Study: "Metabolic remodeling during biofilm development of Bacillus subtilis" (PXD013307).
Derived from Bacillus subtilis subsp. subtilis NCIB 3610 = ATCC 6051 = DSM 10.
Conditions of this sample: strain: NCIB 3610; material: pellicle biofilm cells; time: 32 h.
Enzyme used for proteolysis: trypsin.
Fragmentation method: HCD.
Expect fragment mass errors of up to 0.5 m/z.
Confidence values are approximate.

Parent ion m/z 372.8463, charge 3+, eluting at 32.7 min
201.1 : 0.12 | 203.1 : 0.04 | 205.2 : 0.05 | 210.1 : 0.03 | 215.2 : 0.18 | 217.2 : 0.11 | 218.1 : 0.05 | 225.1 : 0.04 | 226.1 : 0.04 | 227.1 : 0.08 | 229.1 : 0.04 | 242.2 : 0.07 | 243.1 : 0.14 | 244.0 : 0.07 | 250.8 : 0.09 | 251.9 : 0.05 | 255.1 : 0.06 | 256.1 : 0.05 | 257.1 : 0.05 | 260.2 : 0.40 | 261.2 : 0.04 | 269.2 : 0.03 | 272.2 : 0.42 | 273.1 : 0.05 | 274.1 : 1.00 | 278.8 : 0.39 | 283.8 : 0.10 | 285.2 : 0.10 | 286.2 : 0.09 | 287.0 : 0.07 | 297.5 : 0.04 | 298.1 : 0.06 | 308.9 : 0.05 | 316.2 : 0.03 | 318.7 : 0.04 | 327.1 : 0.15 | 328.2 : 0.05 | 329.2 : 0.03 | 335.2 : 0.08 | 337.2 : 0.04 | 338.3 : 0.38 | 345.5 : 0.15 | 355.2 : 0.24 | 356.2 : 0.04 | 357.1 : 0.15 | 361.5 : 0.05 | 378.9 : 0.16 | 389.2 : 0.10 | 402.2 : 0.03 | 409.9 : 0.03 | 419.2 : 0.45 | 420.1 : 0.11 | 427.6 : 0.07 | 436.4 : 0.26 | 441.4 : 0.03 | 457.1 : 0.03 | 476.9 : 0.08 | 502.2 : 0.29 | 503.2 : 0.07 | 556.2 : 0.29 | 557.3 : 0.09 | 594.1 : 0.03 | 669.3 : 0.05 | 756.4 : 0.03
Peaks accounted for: y2+ 272.2, y3+ 419.2, y4+ 556.2, y4++ 278.8, y5+ 669.3, y6+ 756.4, y6++ 378.9, y7++ 436.4, y8++ 502.2, y3+ 13C 420.1, y4+ 13C 557.3
Peptide call: NMDSLHFPR
How sure: 99%
Molecular formula: C48H73N15O14S
Calculated mass: 1115.5182 Da
Precursor mass error: -1.0 ppm
Intensity explained: 32%
Bonds covered: 7 of 8
Source protein: SPbeta prophage-derived uncharacterized N-acetyltransferase YokL (yokL, O31995)
Location: 34-42
Observed mass: 1115.517 Da
Order not fixed by the main ion series: P8-R9